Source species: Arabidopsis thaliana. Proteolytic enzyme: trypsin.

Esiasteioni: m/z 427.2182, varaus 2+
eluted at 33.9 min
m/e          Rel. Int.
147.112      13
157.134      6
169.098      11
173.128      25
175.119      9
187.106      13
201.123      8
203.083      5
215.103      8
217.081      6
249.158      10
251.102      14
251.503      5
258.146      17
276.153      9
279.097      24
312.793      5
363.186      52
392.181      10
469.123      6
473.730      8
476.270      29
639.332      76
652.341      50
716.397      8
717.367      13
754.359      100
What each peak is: 147.112: y1 +K, 276.153: y2 +E, 363.186: y3 +S, 476.270: y4 +L, 639.332: y5 +Y, 754.359: y6 +D, 215.103: b2 +VD, 258.146: y2-H2O, 187.106: a2, 173.128: LS-CO internal, 201.123: LS internal, 217.081: SE internal, 251.102: DY-CO internal, 279.097: DY internal, 392.181: DYL internal
Proposed sequence: VDYLSEK
Confidence: likely, 70%
Other possibilities: VDYISEK [long shot, 30%]
These differ only by I and L, which have the same mass.
Observed mass: 852.422 Da